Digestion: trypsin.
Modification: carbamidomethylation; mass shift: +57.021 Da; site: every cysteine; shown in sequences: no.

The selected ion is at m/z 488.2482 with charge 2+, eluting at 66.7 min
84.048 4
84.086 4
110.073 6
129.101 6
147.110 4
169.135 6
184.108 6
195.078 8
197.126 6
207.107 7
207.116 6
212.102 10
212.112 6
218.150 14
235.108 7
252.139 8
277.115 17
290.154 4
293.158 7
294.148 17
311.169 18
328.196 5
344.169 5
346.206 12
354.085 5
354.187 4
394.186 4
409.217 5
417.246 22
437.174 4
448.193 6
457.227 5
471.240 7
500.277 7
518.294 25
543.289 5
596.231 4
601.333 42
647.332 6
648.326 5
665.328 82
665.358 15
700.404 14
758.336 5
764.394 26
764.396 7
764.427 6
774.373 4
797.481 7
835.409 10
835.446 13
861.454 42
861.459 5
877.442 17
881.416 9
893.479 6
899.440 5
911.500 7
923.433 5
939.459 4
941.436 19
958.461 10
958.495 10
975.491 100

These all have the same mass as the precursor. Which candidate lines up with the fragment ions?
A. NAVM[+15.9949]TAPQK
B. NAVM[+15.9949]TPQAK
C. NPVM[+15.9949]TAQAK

Candidate C: NPVM[+15.9949]TAQAK. Matched b and y ions by option: 2 for A, 5 for B and 11 for C.

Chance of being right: 0.99
Annotation: 147.110 (y1) | 218.150 (y2) | 346.206 (y3) | 417.246 (y4) | 518.294 (y5) | 665.328 (y6) | 764.396 (y7) | 861.454 (y8) | 212.102 (b2) | 311.169 (b3) | 758.336 (b7) | 129.101 (y1-H2O) | 328.196 (y3-H2O) | 500.277 (y5-H2O) | 601.333 (y6-CH4SO) | 647.332 (y6-H2O) | 700.404 (y7-CH4SO) | 195.078 (b2-NH3) | 293.158 (b3-H2O) | 294.148 (b3-NH3) | 184.108 (a2) | 975.491 (precursor) | 344.169 (PVM[+15.9949] internal)